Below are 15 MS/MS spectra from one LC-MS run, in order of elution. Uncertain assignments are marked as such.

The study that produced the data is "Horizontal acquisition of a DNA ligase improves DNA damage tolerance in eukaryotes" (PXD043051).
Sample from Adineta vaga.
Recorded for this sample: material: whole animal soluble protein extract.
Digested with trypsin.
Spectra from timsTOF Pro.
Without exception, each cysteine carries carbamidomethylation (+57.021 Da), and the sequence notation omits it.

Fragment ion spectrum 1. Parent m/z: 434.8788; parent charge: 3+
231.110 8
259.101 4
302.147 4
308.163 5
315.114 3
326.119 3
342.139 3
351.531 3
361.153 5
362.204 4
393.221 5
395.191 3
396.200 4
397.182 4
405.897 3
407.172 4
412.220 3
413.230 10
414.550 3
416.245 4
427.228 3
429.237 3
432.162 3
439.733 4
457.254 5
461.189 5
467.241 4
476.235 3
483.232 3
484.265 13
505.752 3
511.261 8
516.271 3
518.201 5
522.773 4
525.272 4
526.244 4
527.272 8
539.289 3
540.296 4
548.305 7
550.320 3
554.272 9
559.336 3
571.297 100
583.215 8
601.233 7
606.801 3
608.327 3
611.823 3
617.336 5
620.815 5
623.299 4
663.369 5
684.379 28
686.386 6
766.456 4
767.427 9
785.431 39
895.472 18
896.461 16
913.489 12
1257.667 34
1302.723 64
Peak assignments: 413.230 y3 +THR; 484.265 y4 +A; 571.297 y5 +S; 684.379 y6 +I; 785.431 y7 +T; 393.221 y7++; 913.489 y8 +Q; 457.254 y8++; 522.773 y9++ +M; 623.299 y12++ +GGS; 259.101 b4; 518.201 b6 +MQ; 396.200 y3-NH3; 467.241 y4-NH3; 554.272 y5-NH3; 767.427 y7-H2O; 895.472 y8-H2O; 896.461 y8-NH3; 601.233 b7-H2O; 231.110 a4; 361.153 internal-MQT; 397.182 internal-SATH
Rank 1: GGGSMQTISATHR, 0.99
Modified residues: none; Theoretical neutral mass: 1301.6146 Da

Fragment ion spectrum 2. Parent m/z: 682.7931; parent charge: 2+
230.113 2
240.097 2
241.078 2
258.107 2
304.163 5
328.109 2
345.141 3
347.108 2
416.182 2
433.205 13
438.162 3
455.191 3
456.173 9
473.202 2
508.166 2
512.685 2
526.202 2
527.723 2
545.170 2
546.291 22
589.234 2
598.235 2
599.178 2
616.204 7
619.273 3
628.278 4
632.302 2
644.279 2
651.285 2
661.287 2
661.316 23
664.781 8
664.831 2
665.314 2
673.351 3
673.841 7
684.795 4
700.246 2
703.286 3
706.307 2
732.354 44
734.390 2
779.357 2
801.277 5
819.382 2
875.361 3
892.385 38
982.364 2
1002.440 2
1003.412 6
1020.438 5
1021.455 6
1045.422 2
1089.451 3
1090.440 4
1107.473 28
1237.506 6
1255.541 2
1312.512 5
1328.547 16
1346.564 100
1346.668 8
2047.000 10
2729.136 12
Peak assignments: 304.163 y2 +ER; 433.205 y3 +E; 546.291 y4 +L; 661.316 y5 +D; 732.354 y6 +A; 892.385 y7 +C; 1020.438 y8 +Q; 1107.473 y9 +S; 258.107 b2 +QE; 345.141 b3 +S; 473.202 b4 +Q; 416.182 y3-NH3; 875.361 y7-NH3; 1002.440 y8-H2O; 1003.412 y8-NH3; 1089.451 y9-H2O; 1090.440 y9-NH3; 240.097 b2-H2O; 241.078 b2-NH3; 328.109 b3-NH3; 455.191 b4-H2O; 456.173 b4-NH3; 616.204 b5-NH3; 801.277 b7-H2O; 230.113 a2
Rank 1: QESQCADLEER, 0.99
Modified residues: only the fixed ones; Theoretical neutral mass: 1363.5674 Da

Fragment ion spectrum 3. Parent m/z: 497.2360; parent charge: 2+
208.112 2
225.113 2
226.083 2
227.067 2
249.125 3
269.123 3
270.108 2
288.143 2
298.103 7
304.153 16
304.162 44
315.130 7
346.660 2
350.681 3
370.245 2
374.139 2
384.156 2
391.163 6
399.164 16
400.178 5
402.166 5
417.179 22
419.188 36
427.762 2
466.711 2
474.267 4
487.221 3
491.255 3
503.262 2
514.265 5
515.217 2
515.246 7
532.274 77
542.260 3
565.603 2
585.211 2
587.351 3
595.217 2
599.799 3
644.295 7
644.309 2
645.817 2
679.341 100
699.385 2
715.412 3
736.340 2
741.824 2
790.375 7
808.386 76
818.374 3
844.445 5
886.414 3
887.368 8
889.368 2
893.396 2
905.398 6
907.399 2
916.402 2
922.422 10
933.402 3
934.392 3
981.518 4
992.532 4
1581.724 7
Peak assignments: 304.162 y2 +ER; 419.188 y3 +D; 532.274 y4 +L; 679.341 y5 +F; 808.386 y6 +E; 922.422 y7 +N; 315.130 b3 +ANE; 402.166 y3-NH3; 514.265 y4-H2O; 515.246 y4-NH3; 790.375 y6-H2O; 905.398 y7-NH3; 298.103 b3-NH3; 391.163 internal-NEF
Rank 1: ANEFLDER, 0.99
Modified residues: none; Theoretical neutral mass: 992.4563 Da

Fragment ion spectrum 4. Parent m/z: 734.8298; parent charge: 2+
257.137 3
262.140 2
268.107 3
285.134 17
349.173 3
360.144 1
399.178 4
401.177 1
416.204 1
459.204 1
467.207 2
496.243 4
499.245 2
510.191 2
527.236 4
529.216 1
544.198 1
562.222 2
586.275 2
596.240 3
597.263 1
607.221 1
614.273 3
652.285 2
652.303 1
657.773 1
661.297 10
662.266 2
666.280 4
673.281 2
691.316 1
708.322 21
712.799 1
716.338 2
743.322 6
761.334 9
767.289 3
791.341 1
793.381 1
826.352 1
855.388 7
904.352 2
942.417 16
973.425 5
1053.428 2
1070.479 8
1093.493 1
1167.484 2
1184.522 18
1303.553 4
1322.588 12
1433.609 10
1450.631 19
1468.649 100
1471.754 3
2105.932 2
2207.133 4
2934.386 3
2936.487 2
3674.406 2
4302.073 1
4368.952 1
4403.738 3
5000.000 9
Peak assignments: 262.140 y2 +DK; 349.173 y3 +S; 496.243 y4 +F; 708.322 y6 +PD; 855.388 y7 +F; 942.417 y8 +S; 1070.479 y9 +Q; 1184.522 y10 +N; 661.297 y11++ +H; 285.134 b2 +FH; 399.178 b3 +N; 527.236 b4 +Q; 614.273 b5 +S; 761.334 b6 +F; 973.425 b8 +PD; 1167.484 y10-NH3; 1303.553 y11-H2O; 652.285 y11-H2O++; 743.322 b6-H2O; 257.137 a2; 499.245 a4; 586.275 a5; 1468.649 precursor
Rank 1: FHNQSFPDFSDK, 0.99
Modified residues: none; Theoretical neutral mass: 1467.6419 Da

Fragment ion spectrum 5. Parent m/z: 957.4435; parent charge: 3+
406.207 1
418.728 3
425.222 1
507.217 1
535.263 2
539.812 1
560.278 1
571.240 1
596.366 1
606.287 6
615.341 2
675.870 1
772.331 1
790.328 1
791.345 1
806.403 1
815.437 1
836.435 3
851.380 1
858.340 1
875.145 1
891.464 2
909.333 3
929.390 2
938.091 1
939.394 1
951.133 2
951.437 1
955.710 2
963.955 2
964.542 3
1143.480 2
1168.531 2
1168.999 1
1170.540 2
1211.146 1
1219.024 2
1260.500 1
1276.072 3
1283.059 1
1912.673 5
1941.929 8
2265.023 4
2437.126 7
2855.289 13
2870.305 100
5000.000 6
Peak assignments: 836.435 y8; 418.728 y8++; 964.542 y9 +K; 675.870 y12++ +CII; 806.403 y14++ +TC; 1941.929 y17 +NDT; 2265.023 y19 +CY; 1168.531 y20++ +A; 2437.126 y21 +T; 1276.072 y22++ +N; 606.287 b6; 929.390 b8 +CY; 951.437 precursor-H2O+++; 2870.305 precursor
Rank 1: YGVNTACYNDTTCCIIKPHAVAEGR, 0.90
Modified residues: only the fixed ones; Theoretical neutral mass: 2869.2946 Da

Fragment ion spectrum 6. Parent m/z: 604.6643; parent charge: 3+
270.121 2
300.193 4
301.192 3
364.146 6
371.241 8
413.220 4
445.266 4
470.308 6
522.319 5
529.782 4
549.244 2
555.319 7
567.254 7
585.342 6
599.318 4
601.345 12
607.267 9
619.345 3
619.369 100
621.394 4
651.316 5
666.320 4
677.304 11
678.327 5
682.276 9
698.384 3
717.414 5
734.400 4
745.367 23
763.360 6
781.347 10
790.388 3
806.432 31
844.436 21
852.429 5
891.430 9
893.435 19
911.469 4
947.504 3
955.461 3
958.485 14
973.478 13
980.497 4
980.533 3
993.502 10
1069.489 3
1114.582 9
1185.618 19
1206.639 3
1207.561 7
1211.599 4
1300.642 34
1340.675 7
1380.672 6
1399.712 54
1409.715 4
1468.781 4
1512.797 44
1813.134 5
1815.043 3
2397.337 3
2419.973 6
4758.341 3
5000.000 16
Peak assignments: 522.319 y4; 619.369 y5 +P; 734.400 y6 +D; 958.485 y8 +SH; 1114.582 y10 +GV; 1185.618 y11 +A; 1300.642 y12 +D; 1399.712 y13 +V; 1512.797 y14 +I; 806.432 y15++ +V; 300.193 b3 +SLV
Rank 1: SLVIVDAGVSHDPPHIR, 0.99
Modified residues: none; Theoretical neutral mass: 1810.9690 Da

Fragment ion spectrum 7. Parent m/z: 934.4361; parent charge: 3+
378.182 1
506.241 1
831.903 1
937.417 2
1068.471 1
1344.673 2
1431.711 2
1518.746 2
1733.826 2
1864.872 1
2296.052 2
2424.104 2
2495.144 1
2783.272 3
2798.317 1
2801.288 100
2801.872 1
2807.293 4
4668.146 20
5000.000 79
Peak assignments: 378.182 y3 +ACK; 506.241 y4 +Q; 937.417 y8; 1068.471 y9 +M; 1344.673 b12; 1431.711 b13 +S; 1518.746 b14 +S; 831.903 b16++ +GS; 1733.826 b17 +A; 1864.872 b18 +M; 2296.052 b22; 2424.104 b23 +Q; 2495.144 b24 +A; 2801.288 precursor
Rank 1: RLLKDEGMLCGASSGSAMSCAIQACK, 0.45; RLIKDEGMLCGASSGSAMSCAIQACK, 0.45
I/L variants: identical fragment masses.

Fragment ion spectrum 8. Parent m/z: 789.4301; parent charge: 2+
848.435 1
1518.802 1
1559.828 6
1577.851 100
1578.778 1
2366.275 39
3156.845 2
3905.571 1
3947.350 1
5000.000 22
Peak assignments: 1577.851 precursor
Rank 1: RPYTISIIEQAMR, 0.60

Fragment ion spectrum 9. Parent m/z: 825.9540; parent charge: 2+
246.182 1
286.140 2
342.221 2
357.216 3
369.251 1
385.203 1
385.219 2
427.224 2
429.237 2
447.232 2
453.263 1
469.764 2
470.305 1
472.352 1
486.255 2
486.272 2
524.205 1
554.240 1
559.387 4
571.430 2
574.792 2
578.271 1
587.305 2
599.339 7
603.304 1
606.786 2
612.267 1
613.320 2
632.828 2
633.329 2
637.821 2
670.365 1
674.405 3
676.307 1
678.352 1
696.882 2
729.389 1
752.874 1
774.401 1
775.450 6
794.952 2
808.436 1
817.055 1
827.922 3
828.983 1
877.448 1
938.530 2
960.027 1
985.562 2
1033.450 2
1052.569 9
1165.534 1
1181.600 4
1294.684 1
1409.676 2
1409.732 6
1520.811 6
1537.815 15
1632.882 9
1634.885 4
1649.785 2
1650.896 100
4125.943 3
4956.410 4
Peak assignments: 246.182 y2 +VK; 472.352 y4 +LL; 559.387 y5 +S; 674.405 y6 +D; 775.450 y7 +T; 938.530 y8 +Y; 469.764 y8++; 1052.569 y9 +N; 1181.600 y10 +E; 1294.684 y11 +L; 1409.732 y12 +D; 1537.815 y13 +K; 357.216 b3 +LKD; 470.305 b4 +L; 599.339 b5 +E; 1520.811 y13-NH3; 453.263 b4-NH3; 637.821 b11-H2O++; 1650.896 precursor; 429.237 internal-DSLL; 486.255 internal-KDLE
Rank 1: LKDLENYTDSLLVK, 0.99
Modified residues: none; Theoretical neutral mass: 1649.8876 Da

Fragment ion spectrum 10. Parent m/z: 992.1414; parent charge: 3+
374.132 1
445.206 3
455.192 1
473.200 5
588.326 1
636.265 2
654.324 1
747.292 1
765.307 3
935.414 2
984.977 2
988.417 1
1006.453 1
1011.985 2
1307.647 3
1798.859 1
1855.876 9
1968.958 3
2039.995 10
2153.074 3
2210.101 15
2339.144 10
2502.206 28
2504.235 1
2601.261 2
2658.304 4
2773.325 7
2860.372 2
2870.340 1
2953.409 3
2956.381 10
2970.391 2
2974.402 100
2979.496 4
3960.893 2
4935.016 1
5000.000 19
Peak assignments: 588.326 y4; 1307.647 y11; 654.324 y11++; 1798.859 y15; 1855.876 y16 +G; 1968.958 y17 +I; 984.977 y17++; 2039.995 y18 +A; 2153.074 y19 +I; 2210.101 y20 +G; 2339.144 y21 +E; 2502.206 y22 +Y; 2601.261 y23 +V; 2658.304 y24 +G; 2773.325 y25 +D; 2860.372 y26 +S; 374.132 b4; 473.200 b5 +V; 636.265 b6 +Y; 765.307 b7 +E; 935.414 b9 +GI; 1006.453 b10 +A; 1011.985 y18-NH3++; 455.192 b5-H2O; 747.292 b7-H2O; 445.206 a5; 2974.402 precursor
Rank 1: NSDGVYEGIAIGGDRYPGTTFTDHIYR, 0.99
Modified residues: none; Theoretical neutral mass: 2973.3893 Da

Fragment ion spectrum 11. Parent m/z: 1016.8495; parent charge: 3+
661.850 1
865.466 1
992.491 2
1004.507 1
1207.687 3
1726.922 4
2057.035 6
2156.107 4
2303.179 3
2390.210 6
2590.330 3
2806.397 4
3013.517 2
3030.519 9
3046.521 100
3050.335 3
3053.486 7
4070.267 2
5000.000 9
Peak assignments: 1207.687 y10; 661.850 y11++ +D; 1726.922 y15; 2057.035 y18 +SQD; 2156.107 y19 +V; 2303.179 y20 +F; 2390.210 y21 +S; 2590.330 y23 +SL; 2806.397 y25 +TD; 992.491 b9
Rank 1: EITDSLSFVSQDPHGLDPVLLDHETKR, 0.90
Modified residues: none; Theoretical neutral mass: 3047.5200 Da

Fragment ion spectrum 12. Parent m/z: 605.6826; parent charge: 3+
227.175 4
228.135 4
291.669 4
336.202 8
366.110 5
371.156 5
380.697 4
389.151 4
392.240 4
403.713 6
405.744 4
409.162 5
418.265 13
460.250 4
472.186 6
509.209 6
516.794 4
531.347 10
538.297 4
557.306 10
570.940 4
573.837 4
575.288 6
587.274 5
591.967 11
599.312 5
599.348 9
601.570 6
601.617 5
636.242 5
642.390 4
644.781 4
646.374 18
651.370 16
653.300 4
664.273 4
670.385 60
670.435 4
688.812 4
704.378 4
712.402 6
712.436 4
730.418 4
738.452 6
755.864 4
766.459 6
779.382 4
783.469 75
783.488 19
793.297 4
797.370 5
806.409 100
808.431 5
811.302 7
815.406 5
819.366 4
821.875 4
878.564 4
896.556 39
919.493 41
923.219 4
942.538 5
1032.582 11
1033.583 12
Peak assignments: 418.265 y4; 531.347 y5 +I; 646.374 y6 +D; 806.409 y7 +C; 403.713 y7++; 919.493 y8 +L; 460.250 y8++; 1032.582 y9 +L; 516.794 y9++; 783.469 b8; 392.240 b8++; 896.556 b9 +L; 766.459 b8-NH3; 227.175 internal-LL; 389.151 internal-LCD; 1033.583 y9 13C
Rank 1: VKANSLAVLLCDITIGK, 0.90
Modified residues: only the fixed ones; Theoretical neutral mass: 1814.0336 Da

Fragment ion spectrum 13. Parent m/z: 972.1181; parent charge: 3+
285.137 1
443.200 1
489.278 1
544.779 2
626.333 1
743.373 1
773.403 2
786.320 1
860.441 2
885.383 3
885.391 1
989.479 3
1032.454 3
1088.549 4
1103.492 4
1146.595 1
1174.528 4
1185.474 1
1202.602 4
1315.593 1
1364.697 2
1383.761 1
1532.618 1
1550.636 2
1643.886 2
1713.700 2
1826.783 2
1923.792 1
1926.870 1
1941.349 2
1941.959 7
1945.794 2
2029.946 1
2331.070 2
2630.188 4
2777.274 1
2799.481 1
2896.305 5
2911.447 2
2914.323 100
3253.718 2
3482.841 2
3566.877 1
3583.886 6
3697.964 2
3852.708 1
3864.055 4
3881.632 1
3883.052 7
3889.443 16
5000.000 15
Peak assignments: 489.278 y4; 626.333 y5 +H; 773.403 y6 +F; 860.441 y7 +S; 989.479 y8 +E; 1088.549 y9 +V; 544.779 y9++; 1364.697 y11 +YI; 2029.946 y17; 2331.070 y20 +SDV; 2630.188 y23 +NNA; 1315.593 y23++; 2777.274 y24 +F; 285.137 b2 +HF; 786.320 b7; 885.383 b8 +V; 443.200 b8++; 1032.454 b9 +F; 1103.492 b10 +A; 1174.528 b11 +A; 1550.636 b14 +CSE; 1713.700 b15 +Y; 1826.783 b16 +I; 1532.618 b14-H2O; 2914.323 precursor
Rank 1: HFNNASDVFAACSEYIVESFHNVTR, 0.99
Modified residues: only the fixed ones; Theoretical neutral mass: 2913.3140 Da

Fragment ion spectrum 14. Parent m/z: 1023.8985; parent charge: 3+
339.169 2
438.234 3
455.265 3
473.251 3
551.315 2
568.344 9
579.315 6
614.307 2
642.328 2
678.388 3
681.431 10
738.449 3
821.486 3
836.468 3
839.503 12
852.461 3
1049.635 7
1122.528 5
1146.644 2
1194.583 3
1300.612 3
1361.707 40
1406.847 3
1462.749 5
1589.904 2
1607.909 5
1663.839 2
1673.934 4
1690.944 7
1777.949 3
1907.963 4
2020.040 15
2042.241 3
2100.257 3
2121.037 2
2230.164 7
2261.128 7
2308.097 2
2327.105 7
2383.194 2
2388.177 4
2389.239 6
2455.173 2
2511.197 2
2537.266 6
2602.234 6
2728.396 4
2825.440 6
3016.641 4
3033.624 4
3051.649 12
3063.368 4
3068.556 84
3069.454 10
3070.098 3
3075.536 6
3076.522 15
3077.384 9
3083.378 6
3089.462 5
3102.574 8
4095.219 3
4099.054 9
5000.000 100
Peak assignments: 579.315 y5; 678.388 y6 +V; 1361.707 y13; 1462.749 y14 +T; 1663.839 y16 +NS; 2389.239 y23; 455.265 b4; 568.344 b5 +I; 681.431 b6 +I; 738.449 b7 +G; 839.503 b8 +T; 1049.635 b10 +PL; 1406.847 b13 +PFL; 1607.909 b15 +NS; 339.169 b3-NH3; 438.234 b4-NH3; 551.315 b5-NH3; 821.486 b8-H2O; 1589.904 b15-H2O; 1690.944 b16-H2O
Rank 1: QQVVIIGTPLPFLNSTPATNQTAVMLTSK, 0.90
Modified residues: none; Theoretical neutral mass: 3068.6580 Da

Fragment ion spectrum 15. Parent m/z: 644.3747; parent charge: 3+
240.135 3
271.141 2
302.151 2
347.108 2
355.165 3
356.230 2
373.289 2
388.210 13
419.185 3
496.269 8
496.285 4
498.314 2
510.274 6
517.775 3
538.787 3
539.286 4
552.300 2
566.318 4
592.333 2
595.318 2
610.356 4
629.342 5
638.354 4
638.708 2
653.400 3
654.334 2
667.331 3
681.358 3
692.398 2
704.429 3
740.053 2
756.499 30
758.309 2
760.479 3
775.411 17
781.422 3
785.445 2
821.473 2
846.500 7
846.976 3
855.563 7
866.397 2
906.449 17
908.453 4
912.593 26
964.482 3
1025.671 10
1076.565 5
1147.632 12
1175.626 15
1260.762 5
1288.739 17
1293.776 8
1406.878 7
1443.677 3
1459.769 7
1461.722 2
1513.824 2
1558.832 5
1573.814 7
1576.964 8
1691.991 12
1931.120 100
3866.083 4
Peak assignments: 756.499 y7; 855.563 y8 +V; 912.593 y9 +G; 1025.671 y10 +L; 1293.776 y12 +HM; 1406.878 y13 +L; 760.479 y14++ +I; 1576.964 y15 +G; 1691.991 y16 +D; 846.500 y16++; 240.135 b2 +[Gln->pyro-Glu]-QK; 355.165 b3 +D; 638.354 b6 +GIL; 775.411 b7 +H; 388.210 b7++; 906.449 b8 +M; 510.274 b9++ +L; 1076.565 b10 +G; 538.787 b10++; 1175.626 b11 +V; 1459.769 b14 +IGN; 1558.832 b15 +V; 610.356 a6; 1147.632 a11; 638.708 precursor-NH3+++; 1931.120 precursor; 271.141 internal-GNV; 539.286 b10++ 13C
Rank 1: [Gln->pyro-Glu]-QKDGILHMLGVIGNVLIK, 0.99
Modified residues: cyclisation to pyroglutamate on the N-terminus; Theoretical neutral mass: 1930.1074 Da